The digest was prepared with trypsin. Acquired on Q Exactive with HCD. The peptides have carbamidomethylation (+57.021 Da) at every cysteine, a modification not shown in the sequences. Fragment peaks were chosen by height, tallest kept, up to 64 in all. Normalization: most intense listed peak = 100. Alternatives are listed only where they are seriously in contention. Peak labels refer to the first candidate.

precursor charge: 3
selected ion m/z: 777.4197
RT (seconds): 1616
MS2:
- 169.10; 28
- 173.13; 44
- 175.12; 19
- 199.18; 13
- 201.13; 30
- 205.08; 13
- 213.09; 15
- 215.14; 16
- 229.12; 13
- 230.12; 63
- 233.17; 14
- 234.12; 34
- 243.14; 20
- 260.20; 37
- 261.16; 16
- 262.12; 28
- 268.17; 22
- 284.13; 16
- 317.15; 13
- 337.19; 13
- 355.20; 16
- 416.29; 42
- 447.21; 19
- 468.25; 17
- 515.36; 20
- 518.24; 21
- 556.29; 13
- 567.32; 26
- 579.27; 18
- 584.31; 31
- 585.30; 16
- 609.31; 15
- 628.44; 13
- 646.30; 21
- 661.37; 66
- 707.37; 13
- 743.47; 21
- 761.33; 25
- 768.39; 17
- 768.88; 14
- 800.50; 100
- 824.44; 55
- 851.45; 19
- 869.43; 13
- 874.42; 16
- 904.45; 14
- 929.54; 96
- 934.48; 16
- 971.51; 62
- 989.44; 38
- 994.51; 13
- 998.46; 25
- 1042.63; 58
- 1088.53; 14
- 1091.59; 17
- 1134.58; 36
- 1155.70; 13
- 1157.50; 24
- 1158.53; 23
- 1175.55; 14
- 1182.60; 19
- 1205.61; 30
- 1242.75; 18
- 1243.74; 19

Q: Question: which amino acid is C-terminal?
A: Lysine [K].

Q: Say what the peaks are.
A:
260.20	y(2) +IK
416.29	y(4) +GV
515.36	y(5) +V
628.44	y(6) +L
743.47	y(7) +D
800.50	y(8) +G
929.54	y(9) +E
1042.63	y(10) +L
1242.75	y(12) +SL
262.12	b(2) +NF
447.21	b(4) +NA
518.24	b(5) +A
646.30	b(6) +Q
761.33	b(7) +D
874.42	b(8) +L
989.44	b(9) +D
1175.55	b(11) +VS
234.12	a(2)
1243.74	y(12) 13C

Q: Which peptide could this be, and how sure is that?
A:
1. NFNAAQDLDVSLLEGDLVGVIK - 99%

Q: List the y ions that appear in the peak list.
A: y2, y4, y5, y6, y7, y8, y9, y10 and y12.

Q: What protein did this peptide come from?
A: Dynamin-binding protein (DNMBP, Q6XZF7), residues 1295 to 1316.

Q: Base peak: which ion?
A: m/z 800.50 is identified as y(8), representing the last 8 residues (GDLVGVIK), charge 1+.

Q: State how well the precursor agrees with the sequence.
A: theoretical_mz=777.4128; error=+8.9 ppm.